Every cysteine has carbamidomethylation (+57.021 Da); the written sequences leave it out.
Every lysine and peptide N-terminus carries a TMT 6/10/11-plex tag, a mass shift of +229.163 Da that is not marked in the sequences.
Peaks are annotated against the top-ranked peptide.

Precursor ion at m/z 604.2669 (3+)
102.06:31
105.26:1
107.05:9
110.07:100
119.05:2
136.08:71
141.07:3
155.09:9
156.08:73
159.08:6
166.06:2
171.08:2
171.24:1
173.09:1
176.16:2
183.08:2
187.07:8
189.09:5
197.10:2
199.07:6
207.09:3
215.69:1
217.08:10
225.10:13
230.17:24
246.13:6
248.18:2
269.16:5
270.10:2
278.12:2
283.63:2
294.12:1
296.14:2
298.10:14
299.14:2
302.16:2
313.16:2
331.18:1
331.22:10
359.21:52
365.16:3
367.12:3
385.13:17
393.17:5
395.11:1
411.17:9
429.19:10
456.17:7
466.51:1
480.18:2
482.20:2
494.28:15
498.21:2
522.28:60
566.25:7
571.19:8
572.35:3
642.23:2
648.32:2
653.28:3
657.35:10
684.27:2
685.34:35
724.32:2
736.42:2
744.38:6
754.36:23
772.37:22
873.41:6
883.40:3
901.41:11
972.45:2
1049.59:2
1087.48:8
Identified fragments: {"156.08": "y1", "269.16": "y2", "429.19": "y3", "566.25": "y4", "283.63": "y4²⁺", "653.28": "y5", "724.32": "y6", "359.21": "b1", "522.28": "b2", "685.34": "b3", "772.37": "b4", "901.41": "b5", "972.45": "b6", "1087.48": "b7", "411.17": "y7-H2O²⁺", "754.36": "b4-H2O", "883.40": "b5-H2O", "331.22": "a1", "494.28": "a2", "657.35": "a3", "744.38": "a4", "873.41": "a5", "141.07": "internal AS-H2O", "159.08": "internal AS", "187.07": "internal AD", "189.09": "internal SE-CO", "197.10": "internal SH-CO", "199.07": "internal SE-H2O", "207.09": "internal SH-H2O", "217.08": "internal SE", "225.10": "internal SH", "270.10": "internal HC-CO", "278.12": "internal ASH-H2O", "296.14": "internal ASH", "298.10": "internal HC", "367.12": "internal SHC-H2O", "385.13": "internal SHC", "456.17": "internal ASHC", "498.21": "internal SHCI", "102.06": "Imm-E", "110.07": "Imm-H", "136.08": "Imm-Y", "230.17": "intact tag"}
Best candidate: EYYSEADASHCIH
Confidence: 0.99
Could also be: -
Mods: only the fixed ones | Calculated mass: 1809.7831 Da | Mass error: -2.3 ppm | Explained intensity: 89% | Bonds covered: 12 of 12 | Protein match: Calcium/calmodulin-dependent protein kinase type II subunit gamma (CAMK2G, Q13555) | Peptide ends: one end was not made by the enzyme | Residues the ladder does not order: none

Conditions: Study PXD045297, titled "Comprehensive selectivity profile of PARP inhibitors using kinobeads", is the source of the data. Biological source: Homo sapiens. Kinobeads competition pull-down with PARP inhibitors (olaparib, talazoparib, niraparib) in a lysate mix of human cell lines and placenta, in a 9-point dose-response with TMT quantification. The aim is to find kinase off-targets of each inhibitor. The sample: material: lysate mix of HEK293, K-562, HepG2 cells and placenta; method: kinobeads pull-down, TMT labelled. Protease: trypsin.